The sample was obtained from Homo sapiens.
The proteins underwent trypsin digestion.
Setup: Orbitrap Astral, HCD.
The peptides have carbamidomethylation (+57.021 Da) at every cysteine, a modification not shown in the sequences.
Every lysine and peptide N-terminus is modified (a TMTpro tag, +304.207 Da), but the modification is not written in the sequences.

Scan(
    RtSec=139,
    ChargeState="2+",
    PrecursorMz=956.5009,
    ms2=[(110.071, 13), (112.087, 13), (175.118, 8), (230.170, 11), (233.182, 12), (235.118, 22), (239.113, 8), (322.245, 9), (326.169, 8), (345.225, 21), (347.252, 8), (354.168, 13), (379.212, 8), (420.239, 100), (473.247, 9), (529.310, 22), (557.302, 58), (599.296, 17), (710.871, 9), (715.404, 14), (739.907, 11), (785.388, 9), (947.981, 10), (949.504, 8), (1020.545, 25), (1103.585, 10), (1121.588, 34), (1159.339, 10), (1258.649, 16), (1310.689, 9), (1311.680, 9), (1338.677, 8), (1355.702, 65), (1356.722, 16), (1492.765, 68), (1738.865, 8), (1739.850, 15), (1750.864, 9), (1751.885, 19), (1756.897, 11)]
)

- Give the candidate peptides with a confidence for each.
  DHPHTAAYLQELGR
Est. probability: 99%

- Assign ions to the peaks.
  - b(1), 420.24
- y(13), 1492.77
- y(12), 1355.70
- b(2), 557.30
- y(10), 1121.59
- y(9), 1020.55
- int. HP, 235.12
- a(2), 529.31
- y(3), 345.23
- b(8)++, 599.30
- y(11), 1258.65
- y(6), 715.40
- immonium H, 110.07
- immonium R-NH3, 112.09
- prec-NH3++, 947.98
- y(10)-H2O, 1103.59
- b(9), 1310.69
- b(10)-H2O++, 710.87
- y(12)-NH3, 1338.68
- y(8), 949.50
- y(1), 175.12
- int. HT, 239.11

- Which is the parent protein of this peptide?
  Putative peptidyl-tRNA hydrolase PTRHD1 (PTRHD1, Q6GMV3), residues 64 to 77.

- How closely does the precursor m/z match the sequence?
  m/z (calc) = 956.5035; error = -2.7 ppm.

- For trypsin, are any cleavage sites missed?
  No, none.